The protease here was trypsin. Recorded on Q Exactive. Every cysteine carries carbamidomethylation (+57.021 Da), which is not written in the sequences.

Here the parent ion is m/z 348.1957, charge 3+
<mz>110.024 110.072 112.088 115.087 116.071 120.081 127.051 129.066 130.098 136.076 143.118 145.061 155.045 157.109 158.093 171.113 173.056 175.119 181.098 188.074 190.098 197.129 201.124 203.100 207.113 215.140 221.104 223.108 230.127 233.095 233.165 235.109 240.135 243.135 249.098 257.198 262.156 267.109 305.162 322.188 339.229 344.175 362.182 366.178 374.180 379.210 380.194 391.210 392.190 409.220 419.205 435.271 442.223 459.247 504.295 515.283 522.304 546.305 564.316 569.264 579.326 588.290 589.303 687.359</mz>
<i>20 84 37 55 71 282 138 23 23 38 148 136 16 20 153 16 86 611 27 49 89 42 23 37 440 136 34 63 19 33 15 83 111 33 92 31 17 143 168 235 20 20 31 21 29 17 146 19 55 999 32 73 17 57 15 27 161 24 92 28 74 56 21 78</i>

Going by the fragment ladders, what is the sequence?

The neutral mass is 1041.565 Da for the 3+ precursor at m/z 348.1957.

y series, read from the C-terminus, starting from water plus a proton (19.018):
y1 175.119: +156.101 = R
y2 322.188: +147.069 = F
y3 459.247: +137.059 = H
y4 588.290: +129.043 = E
y5 687.359: +99.069 = V
From the last y ion to the whole peptide (MH+): 355.21 = a stretch that the mass alone does not identify

So far the sequence reads [355.21 Da]VEHFR, with masses in place of the unread parts.

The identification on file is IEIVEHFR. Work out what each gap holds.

The gap of 355.21 is IEI, calculated 355.211.
The whole peptide comes to 1041.561 Da, against 1041.565 measured.

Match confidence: 99%
Peak identities:
y1: 175.119
imm. F: 120.081
y2: 322.188
y2-NH3: 305.162
y1-NH3: 158.093
a2: 215.140
imm. H: 110.072
y5: 687.359
y3: 459.247
y4: 588.290
imm. R-NH3: 112.088
b2: 243.135
VEH internal: 366.178
y1-H2O: 157.109
y3^2+: 230.127
y3-NH3: 442.223